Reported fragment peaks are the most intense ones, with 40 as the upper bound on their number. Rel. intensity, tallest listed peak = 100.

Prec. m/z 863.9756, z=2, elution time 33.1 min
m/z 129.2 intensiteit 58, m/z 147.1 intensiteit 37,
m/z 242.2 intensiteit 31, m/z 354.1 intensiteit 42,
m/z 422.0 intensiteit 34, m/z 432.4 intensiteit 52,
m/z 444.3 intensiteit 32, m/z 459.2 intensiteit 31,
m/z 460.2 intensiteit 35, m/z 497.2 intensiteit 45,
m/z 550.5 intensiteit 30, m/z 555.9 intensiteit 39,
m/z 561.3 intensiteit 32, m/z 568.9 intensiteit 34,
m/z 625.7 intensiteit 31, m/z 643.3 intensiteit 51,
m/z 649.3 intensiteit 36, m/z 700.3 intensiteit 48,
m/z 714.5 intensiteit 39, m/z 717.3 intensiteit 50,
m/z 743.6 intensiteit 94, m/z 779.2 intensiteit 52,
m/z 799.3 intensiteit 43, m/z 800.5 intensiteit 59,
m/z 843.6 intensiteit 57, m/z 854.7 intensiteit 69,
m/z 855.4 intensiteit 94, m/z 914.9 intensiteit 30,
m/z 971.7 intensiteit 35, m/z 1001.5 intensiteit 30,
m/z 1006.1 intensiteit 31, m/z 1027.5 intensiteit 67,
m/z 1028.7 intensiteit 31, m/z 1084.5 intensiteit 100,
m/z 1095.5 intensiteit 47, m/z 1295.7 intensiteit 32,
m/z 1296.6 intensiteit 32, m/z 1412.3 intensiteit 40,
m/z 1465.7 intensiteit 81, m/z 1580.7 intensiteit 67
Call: AVANTLRTSLGPNGLDK (99%)
Error: -0.4 ppm
Share of listed intensity explained: 42%
Cleavages seen: 8 of 16
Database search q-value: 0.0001
Order not fixed by the main ion series: A1-V2, N4-R7, T8-L10, P12-N13, G14-L15
Fragment assignments: 147.1 y1 | 643.3 y6 | 700.3 y7 | 1001.5 y10 | 743.6 y14^2 | 779.2 y15^2 | 242.2 b3 | 1027.5 b10 | 1084.5 b11 | 1295.7 b13 | 1465.7 b15 | 1580.7 b16 | 854.7 prec-18^2 | 1296.6 b13 isotope

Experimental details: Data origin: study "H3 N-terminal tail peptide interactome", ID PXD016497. The specimen is from Xenopus laevis. Digested with trypsin. Acquisition details: instrument Orbitrap Fusion, fragmentation HCD. MS2 resolution: low (0.5 m/z tolerance).